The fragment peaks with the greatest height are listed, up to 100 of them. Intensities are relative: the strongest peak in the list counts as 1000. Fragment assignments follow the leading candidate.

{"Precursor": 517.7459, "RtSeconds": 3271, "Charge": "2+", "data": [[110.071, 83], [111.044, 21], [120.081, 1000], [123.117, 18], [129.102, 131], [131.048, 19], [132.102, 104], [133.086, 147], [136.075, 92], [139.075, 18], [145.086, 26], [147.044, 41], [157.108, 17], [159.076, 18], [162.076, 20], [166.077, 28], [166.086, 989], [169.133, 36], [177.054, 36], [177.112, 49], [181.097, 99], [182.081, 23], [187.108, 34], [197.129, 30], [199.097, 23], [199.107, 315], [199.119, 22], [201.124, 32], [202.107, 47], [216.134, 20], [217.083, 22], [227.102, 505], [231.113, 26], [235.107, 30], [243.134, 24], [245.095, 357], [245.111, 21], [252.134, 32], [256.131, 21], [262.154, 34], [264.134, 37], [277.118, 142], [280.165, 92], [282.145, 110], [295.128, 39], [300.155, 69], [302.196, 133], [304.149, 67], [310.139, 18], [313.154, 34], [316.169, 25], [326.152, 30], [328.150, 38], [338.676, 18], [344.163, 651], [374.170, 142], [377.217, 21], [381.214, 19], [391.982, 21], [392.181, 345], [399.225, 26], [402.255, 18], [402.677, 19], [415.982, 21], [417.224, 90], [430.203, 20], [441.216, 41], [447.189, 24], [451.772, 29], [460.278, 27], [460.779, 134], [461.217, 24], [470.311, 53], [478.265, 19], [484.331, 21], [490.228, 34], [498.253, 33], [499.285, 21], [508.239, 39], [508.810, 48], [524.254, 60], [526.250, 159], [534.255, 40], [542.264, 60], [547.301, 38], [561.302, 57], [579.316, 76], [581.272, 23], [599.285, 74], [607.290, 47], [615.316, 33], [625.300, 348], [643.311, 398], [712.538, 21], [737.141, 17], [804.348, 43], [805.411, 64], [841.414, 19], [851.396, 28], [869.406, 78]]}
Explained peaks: 120.081 immonium F, 166.086 y1, 169.133 int. PV-CO, 181.097 b2-CH4SO, 197.129 int. PV, 199.107 int. PT, 227.102 int. PE, 245.095 b2, 277.118 y2-H2O, 280.165 b3-CH4SO, 282.145 int. PTT-H2O, 295.128 y2, 300.155 int. PTT, 310.139 int. TPE-H2O, 316.169 a3, 326.152 b3-H2O, 328.150 int. TPE, 344.163 b3, 374.170 y3-H2O, 377.217 b4-CH4SO, 392.181 y3, 399.225 int. VPTT, 441.216 b4, 478.265 b5-CH4SO, 524.254 b5-H2O, 526.250 int. PTTPE, 542.264 b5, 579.316 b6-CH4SO, 615.316 a6, 625.300 b6-H2O, 643.311 b6, 805.411 b8-CH4SO, 841.414 a8, 851.396 b8-H2O, 869.406 b8
ID: M(ox)PVPTTPEF
How sure: 0.99
Monoisotopic mass: 1033.4790 Da
Matched intensity: 71%
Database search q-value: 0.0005
From protein: Mediator of DNA damage checkpoint protein 1 (MDC1, Q14676)
Position in protein: 1692-1700
Taxon: Homo sapiens
Observed mass: 1033.477 Da

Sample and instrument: Organism: Homo sapiens. The peptides were not produced by a protease digestion step. Mass spectrometer: Q Exactive. Fragmentation method: HCD.